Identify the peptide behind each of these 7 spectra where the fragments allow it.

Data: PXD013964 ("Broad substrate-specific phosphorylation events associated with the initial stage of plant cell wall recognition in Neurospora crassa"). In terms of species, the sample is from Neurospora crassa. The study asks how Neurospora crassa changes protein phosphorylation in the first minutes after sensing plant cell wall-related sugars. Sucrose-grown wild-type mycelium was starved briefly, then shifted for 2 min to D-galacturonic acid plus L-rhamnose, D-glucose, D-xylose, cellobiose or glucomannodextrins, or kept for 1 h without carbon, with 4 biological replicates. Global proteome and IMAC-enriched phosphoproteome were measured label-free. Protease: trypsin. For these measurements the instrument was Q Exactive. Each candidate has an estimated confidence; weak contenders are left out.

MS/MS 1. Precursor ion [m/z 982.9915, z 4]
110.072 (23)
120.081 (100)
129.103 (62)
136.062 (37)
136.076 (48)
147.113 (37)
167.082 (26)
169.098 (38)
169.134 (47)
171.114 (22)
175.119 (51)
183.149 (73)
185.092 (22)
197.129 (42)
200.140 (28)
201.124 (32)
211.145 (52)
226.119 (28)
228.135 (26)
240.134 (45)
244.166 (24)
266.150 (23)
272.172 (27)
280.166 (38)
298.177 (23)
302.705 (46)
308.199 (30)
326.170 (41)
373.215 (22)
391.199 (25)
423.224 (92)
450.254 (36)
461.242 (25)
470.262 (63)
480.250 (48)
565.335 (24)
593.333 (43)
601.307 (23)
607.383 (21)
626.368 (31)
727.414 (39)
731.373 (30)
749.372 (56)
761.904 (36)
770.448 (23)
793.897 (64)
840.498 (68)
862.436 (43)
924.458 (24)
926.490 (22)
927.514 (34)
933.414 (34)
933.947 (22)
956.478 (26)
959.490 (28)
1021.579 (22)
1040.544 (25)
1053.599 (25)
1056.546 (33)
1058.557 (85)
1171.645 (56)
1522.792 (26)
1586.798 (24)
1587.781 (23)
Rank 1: IPVPSIYSSNLPPIDGISS(+79.97)PVEPSSM(+15.99)DNVLTRPPEK, probability 0.60 / IPVPSIYSSNLPPIDGIS(+79.97)SPVEPSSM(+15.99)DNVLTRPPEK, probability 0.30
The doubt is over which residue is modified.
Protein's organism: Neurospora crassa | Observed mass: 3927.937 Da
Matched peaks (best match): 423.224 [internal PPID], 1058.557 [b10], 183.149 [a2], 840.498 [y7], 793.897 [y14^2], 470.262 [y4], 129.103 [y1-18], 1171.645 [b11], 211.145 [b2], 480.250 [internal PPIDG], 136.076 [Y immonium], 593.333 [internal PPIDGI], 326.170 [internal PID], 727.414 [y6], 280.166 [internal PSI-18], 147.113 [y1], 761.904 [y14-64^2], 626.368 [y5], 308.199 [internal LPP], 1522.792 [y14-64], 956.478 [y17^2], 461.242 [internal PSIY], 1053.599 [y9], 1040.544 [b10-18], 1586.798 [y14], 770.448 [b7], 298.177 [internal PSI], 926.490 [b9-18], 373.215 [y3], 607.383 [b6]

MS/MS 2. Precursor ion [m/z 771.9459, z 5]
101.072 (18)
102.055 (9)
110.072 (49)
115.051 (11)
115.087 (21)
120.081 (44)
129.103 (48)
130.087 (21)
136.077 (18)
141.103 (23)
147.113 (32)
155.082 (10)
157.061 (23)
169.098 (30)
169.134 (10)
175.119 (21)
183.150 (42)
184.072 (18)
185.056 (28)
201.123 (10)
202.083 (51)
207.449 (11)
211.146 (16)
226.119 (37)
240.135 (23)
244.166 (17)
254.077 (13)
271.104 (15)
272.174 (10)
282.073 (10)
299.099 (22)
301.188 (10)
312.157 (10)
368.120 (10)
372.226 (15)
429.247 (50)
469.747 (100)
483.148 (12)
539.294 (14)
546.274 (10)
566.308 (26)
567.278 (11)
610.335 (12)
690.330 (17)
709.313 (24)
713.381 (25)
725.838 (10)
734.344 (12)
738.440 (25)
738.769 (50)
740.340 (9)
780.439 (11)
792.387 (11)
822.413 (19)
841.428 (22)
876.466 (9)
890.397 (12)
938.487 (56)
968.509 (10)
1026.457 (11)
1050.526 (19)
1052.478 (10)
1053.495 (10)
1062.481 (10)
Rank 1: SNSNDS(+79.97)TGIARPVDAPAASNASSHEAQSDPQFHGPQK, probability 0.45 / SNSNDST(+79.97)GIARPVDAPAASNASSHEAQSDPQFHGPQK, probability 0.20 / SNS(+79.97)NDSTGIARPVDAPAASNASSHEAQSDPQFHGPQK, probability 0.15
The doubt is over which residue is modified.
Observed mass: 3854.693 Da
Matched peaks (best match): 469.747 [y8^2], 938.487 [y8], 202.083 [b2], 429.247 [y4], 110.072 [H immonium], 129.103 [y1-18], 120.081 [F immonium], 226.119 [internal PQ], 147.113 [y1], 169.098 [internal AP], 185.056 [b2-17], 566.308 [y5], 713.381 [y6], 141.103 [internal AP-28], 240.135 [internal APA], 841.428 [y7], 130.087 [y1-17], 101.072 [Q immonium], 184.072 [b2-18], 271.104 [b3-18], 372.226 [y3], 890.397 [y16^2], 734.344 [b15-98^2], 1026.457 [y19^2], 155.082 [internal GP], 1053.495 [y9], 312.157 [internal PVD], 725.838 [y13-18^2], 102.055 [E immonium]

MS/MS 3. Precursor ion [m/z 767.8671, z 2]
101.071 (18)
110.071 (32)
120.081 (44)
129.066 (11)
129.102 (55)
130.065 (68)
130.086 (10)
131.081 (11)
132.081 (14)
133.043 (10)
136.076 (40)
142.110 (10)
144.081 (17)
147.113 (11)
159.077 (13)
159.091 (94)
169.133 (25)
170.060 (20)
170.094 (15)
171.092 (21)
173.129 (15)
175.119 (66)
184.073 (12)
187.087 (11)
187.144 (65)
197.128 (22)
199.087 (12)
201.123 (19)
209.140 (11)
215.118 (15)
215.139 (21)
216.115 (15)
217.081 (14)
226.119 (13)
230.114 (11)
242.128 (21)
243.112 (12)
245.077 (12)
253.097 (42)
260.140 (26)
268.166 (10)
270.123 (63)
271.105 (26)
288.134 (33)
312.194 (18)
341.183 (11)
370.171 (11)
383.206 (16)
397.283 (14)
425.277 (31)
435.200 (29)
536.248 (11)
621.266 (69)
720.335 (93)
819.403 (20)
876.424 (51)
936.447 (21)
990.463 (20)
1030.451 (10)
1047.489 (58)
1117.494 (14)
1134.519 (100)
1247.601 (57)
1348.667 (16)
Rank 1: WTLSGNGVVGEMER, probability 0.99
Monoisotopic mass: 1533.7246 Da | Explained intensity: 54% | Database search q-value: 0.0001 | Protein's organism: Neurospora crassa | Observed mass: 1533.720 Da | Order not fixed by the main ion series: W1-T2, G10-E11, M12-E13
Matched peaks: 1134.519 [y11], 159.091 [W immonium], 720.335 [y6], 621.266 [y5], 175.119 [y1], 187.144 [internal TL-28], 270.123 [b2-18], 1047.489 [y10], 1247.601 [y12], 876.424 [y8], 288.134 [b2], 435.200 [y3], 260.140 [a2], 197.128 [internal TL-18], 215.139 [internal TL], 990.463 [y9], 819.403 [y7], 201.123 [internal LS], 383.206 [b3-18], 173.129 [internal LS-28], 1117.494 [y11-17]

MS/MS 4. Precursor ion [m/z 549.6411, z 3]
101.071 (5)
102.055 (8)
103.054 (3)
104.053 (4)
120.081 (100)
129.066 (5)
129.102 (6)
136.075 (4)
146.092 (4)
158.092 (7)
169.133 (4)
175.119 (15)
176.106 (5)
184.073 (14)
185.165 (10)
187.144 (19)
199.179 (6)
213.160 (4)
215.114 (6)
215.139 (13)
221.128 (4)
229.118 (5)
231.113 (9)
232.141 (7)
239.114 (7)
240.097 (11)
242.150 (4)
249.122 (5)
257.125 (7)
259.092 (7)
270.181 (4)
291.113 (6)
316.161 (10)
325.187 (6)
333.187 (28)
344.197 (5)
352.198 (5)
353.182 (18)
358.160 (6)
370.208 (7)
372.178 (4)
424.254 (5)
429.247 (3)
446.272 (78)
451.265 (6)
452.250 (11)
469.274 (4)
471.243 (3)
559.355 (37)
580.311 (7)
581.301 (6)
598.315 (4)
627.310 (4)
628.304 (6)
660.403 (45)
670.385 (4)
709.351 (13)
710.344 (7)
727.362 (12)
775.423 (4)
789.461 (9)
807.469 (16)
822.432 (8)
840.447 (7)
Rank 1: QQLVEELFTIITGR, probability 0.99
Monoisotopic mass: 1645.9039 Da | Explained intensity: 85% | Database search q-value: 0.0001 | Protein's organism: Neurospora crassa | Observed mass: 1645.901 Da | Order not fixed by the main ion series: none
Matched peaks: 120.081 [F immonium], 446.272 [y4], 660.403 [y6], 559.355 [y5], 333.187 [y3], 187.144 [internal TI-28], 353.182 [b3-17], 807.469 [y7], 175.119 [y1], 709.351 [b6-18], 215.139 [internal TI], 727.362 [b6], 240.097 [b2-17], 452.250 [b4-17], 185.165 [internal LV-28], 316.161 [y3-17], 231.113 [internal FT-18], 789.461 [y7-18], 822.432 [b7-18], 102.055 [E immonium], 257.125 [b2], 259.092 [internal EE], 370.208 [b3], 580.311 [b5-18], 232.141 [y2], 840.447 [b7], 239.114 [b2-18], 158.092 [y1-17], 710.344 [b6-17], 451.265 [b4-18], 215.114 [y2-17], 358.160 [internal VEE], 101.071 [a1], 352.198 [b3-18], 229.118 [internal VE], 249.122 [internal FT], 469.274 [b4], 598.315 [b5], 221.128 [internal FT-28], 372.178 [internal EEL], 242.150 [internal QL], 213.160 [internal LV], 429.247 [y4-17], 471.243 [internal LVEE]

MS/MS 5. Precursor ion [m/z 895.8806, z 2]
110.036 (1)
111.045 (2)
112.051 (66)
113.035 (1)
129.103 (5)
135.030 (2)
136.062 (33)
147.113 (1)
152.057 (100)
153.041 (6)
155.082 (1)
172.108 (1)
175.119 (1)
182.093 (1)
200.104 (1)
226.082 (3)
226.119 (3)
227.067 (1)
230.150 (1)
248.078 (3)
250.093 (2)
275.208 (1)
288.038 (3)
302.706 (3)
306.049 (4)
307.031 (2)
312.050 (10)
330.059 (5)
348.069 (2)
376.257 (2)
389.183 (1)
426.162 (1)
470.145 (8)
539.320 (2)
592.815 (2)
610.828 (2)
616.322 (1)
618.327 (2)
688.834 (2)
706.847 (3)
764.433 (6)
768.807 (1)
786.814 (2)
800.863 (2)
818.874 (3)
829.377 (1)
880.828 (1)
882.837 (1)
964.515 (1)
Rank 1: QAEDTS(+79.97)DAEPQYTKK, probability 0.50 / QAEDT(+79.97)SDAEPQYTKK, probability 0.40
The doubt is over which residue is modified.
Protein's organism: Neurospora crassa | Observed mass: 1789.747 Da
Matched peaks (best match): 764.433 [y6], 129.103 [y1-18], 539.320 [y4], 376.257 [y3], 275.208 [y2], 426.162 [b4-18], 147.113 [y1], 182.093 [b2-18], 172.108 [a2], 200.104 [b2], 964.515 [y8]

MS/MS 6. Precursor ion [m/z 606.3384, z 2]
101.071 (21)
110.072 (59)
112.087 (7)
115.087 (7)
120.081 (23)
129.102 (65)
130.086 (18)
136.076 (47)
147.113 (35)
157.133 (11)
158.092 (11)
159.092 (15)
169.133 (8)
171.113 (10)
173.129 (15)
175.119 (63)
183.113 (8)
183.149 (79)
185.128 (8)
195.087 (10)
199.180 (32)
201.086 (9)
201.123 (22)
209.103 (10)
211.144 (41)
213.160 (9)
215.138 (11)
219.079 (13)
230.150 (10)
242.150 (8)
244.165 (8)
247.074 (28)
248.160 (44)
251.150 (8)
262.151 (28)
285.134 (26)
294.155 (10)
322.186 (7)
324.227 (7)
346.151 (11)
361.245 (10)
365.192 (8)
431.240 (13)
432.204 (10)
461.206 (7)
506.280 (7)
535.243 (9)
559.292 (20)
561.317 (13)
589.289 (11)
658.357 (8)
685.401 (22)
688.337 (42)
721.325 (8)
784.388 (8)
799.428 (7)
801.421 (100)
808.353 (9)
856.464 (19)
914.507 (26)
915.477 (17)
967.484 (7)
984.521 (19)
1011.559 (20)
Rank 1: LSPILEQQQR, probability 0.99
Monoisotopic mass: 1210.6670 Da | Explained intensity: 31% | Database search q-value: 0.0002 | Protein's organism: Neurospora crassa | Observed mass: 1210.662 Da | Order not fixed by the main ion series: L1-S2
Matched peaks: 801.421 [y6], 175.119 [y1], 688.337 [y5], 914.507 [y7], 201.123 [b2], 101.071 [Q immonium], 559.292 [y4], 1011.559 [y8], 173.129 [a2], 431.240 [y3], 158.092 [y1-17], 784.388 [y6-17], 183.113 [b2-18], 324.227 [internal PIL], 506.280 [y8^2], 112.087 [R-17 immonium]

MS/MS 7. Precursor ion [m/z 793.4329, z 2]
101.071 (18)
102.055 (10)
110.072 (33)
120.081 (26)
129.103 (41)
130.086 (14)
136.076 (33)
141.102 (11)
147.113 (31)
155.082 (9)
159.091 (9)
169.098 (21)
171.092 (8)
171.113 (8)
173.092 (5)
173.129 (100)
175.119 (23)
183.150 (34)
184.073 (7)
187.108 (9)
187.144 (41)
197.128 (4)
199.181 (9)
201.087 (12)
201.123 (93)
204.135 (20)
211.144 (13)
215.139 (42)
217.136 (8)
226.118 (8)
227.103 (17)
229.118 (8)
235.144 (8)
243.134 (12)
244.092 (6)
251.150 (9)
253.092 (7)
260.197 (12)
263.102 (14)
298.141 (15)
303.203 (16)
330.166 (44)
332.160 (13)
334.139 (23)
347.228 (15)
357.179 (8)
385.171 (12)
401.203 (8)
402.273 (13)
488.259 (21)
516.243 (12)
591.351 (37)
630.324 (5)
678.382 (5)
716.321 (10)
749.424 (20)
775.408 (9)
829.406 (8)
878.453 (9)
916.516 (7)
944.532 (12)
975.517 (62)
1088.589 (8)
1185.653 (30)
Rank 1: SLEAPLPEASPAYIK, probability 0.90
Monoisotopic mass: 1584.8399 Da | Explained intensity: 65% | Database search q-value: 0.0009 | Protein's organism: Neurospora crassa | Observed mass: 1584.851 Da | Order not fixed by the main ion series: S1-L2, P11-Y13
Matched peaks: 173.129 [a2], 201.123 [b2], 975.517 [y9], 330.166 [b3], 215.139 [internal LE-28], 129.103 [y1-18], 591.351 [y5], 183.150 [internal PL-28], 136.076 [Y immonium], 147.113 [y1], 1185.653 [y11], 169.098 [internal AP], 488.259 [y9^2], 749.424 [y7], 227.103 [internal PE], 298.141 [internal EAP], 130.086 [y1-17], 332.160 [internal PAY], 211.144 [internal PL], 260.197 [y2], 243.134 [internal LE], 201.087 [internal EA], 385.171 [internal PEAS], 141.102 [internal AP-28], 102.055 [E immonium], 878.453 [y8], 401.203 [b4], 1088.589 [y10], 678.382 [y6], 173.092 [internal EA-28]